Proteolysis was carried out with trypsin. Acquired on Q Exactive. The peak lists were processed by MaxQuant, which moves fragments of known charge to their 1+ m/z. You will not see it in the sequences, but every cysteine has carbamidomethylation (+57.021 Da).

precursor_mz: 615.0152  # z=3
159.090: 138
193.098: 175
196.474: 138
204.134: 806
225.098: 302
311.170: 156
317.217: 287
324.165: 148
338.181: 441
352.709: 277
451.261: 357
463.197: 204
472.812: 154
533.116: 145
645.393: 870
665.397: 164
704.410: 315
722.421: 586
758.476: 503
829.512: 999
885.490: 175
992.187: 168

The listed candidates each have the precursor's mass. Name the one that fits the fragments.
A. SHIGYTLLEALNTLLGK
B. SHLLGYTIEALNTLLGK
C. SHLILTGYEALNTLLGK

C = SHLILTGYEALNTLLGK. The b and y ion matches total 8 for A, 9 for B and 11 for C.

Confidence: 99%
Annotation:
204.134,y_2
317.217,y_3
645.393,y_6
758.476,y_7
829.512,y_8
225.098,b_2
338.181,b_3
451.261,b_4
665.397,b_6
722.421,b_7
885.490,b_8
704.410,b_7-H2O
352.709,b_7-H2O++